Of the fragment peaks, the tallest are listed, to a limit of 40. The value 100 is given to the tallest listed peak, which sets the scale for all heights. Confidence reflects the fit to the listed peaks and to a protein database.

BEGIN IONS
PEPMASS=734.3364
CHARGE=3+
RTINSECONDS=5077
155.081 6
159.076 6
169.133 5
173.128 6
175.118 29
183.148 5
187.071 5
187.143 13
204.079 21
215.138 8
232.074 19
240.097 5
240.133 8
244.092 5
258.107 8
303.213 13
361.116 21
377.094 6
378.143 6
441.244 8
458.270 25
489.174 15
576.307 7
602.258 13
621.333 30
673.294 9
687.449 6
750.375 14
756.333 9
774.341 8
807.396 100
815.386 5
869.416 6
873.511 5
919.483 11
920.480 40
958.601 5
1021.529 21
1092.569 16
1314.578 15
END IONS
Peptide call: C[+57.0215]AEQIATLC[+119.0041]ATLGEYPSVR (fairly confident)
Modified residues: carbamidomethylation on C1 and cysteinylation on C9
Share of listed intensity explained: 82%
Backbone bonds with an ion: 15 of 18
Measured neutral mass: 2199.987 Da
Residues whose order the peaks leave open: C1-A2, P16-V18
Identified fragments: y1 at 175.12, y4 at 458.27, y5 at 621.33, y6 at 750.38, y7 at 807.40, y8 at 920.48, y9 at 1021.53, y10 at 1092.57, y11 at 1314.58, b2 at 232.07, b3 at 361.12, b4 at 489.17, b5 at 602.26, b6 at 673.29, b7 at 774.34, y4-NH3 at 441.24, b7-H2O at 756.33, b8-H2O at 869.42, a2 at 204.08, int. GE-CO at 159.08, int. GE at 187.07, int. TL-CO at 187.14, int. TL at 215.14, int. EQ-H2O at 240.10, int. EQ at 258.11

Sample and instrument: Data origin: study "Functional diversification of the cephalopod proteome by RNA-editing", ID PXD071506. Organisms in this study: Homo sapiens and Doryteuthis pealeii. Proteolysis was carried out with trypsin. MS2 spectra: HCD, acquired on Orbitrap Exploris 480.